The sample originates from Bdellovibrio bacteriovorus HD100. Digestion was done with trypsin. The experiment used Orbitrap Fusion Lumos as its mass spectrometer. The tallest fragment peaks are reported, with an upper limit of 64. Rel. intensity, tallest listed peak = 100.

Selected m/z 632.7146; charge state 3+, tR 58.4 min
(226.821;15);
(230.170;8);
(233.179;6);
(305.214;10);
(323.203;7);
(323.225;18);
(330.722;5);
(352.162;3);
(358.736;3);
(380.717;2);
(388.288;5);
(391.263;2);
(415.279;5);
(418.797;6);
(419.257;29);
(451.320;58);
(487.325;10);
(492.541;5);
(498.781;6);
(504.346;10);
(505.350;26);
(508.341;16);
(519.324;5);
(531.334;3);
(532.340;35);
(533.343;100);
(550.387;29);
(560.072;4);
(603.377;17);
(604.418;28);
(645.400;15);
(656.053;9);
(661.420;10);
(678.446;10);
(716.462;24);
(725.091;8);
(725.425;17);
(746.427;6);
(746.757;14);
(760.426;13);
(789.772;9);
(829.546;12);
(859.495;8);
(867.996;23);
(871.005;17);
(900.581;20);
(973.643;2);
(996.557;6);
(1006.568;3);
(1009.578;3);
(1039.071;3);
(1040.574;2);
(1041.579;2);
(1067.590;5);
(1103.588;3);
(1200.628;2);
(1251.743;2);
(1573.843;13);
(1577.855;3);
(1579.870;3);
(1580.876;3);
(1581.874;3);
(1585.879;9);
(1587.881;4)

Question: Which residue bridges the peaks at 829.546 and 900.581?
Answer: A residue mass of 71.037, that of alanine (A), matches the observed gap of 71.035.

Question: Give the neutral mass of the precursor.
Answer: 1895.122 Da, calculated as (m/z − 1.00728) × 3.

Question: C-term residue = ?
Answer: Lysine, i.e. K.

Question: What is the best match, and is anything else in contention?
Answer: [+304.2071]-NIAIIAHVDHGK[+304.2071], probability 99%

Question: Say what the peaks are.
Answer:
whole tag	305.21
y3 2+	323.20
HVD internal	352.16
y4 2+	380.72
a1	391.26
b1	419.26
y1	451.32
y6 2+	498.78
a2	504.35
y2	508.34
b7 2+	519.32
b2	532.34
b3	603.38
y3	645.40
b4	716.46
y4	760.43
b5	829.55
y5	859.50
b6	900.58
y6	996.56
y7	1067.59
b9	1251.74